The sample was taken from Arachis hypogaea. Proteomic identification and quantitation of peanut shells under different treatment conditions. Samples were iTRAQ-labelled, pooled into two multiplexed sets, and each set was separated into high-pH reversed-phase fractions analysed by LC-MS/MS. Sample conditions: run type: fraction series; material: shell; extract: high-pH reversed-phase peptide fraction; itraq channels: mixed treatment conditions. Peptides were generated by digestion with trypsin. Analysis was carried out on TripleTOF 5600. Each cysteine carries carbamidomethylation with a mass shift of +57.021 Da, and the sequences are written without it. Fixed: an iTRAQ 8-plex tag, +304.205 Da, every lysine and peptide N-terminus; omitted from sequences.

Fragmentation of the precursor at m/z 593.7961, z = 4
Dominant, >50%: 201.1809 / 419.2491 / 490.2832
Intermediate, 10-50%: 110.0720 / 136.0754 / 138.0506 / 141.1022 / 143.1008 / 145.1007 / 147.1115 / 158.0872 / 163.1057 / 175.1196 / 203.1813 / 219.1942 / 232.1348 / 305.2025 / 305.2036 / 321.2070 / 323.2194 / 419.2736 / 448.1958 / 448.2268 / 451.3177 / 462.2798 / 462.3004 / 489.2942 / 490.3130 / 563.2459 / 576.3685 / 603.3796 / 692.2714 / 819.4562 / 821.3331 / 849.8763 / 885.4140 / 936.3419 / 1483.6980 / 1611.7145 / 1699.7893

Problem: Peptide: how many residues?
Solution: A total of 17 residues.

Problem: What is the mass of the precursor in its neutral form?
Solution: 2371.155 Da = 4 × (m/z − 1.00728).

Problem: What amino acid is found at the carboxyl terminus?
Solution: It is arginine (R).

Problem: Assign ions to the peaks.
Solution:
m/z 175.1196: y1 +R
m/z 563.2459: y5
m/z 692.2714: y6 +E
m/z 821.3331: y7 +E
m/z 936.3419: y8 +D
m/z 1483.6980: y10 +DK
m/z 1611.7145: y12 +GA
m/z 849.8763: y13(2+) +S
m/z 885.4140: y14(2+) +A
m/z 419.2491: b1 +N
m/z 490.2832: b2 +A
m/z 603.3796: b3 +L
m/z 462.3004: a2

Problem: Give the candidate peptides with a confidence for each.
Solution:
- NALASGADKDEEDSEGR (confidence 0.99)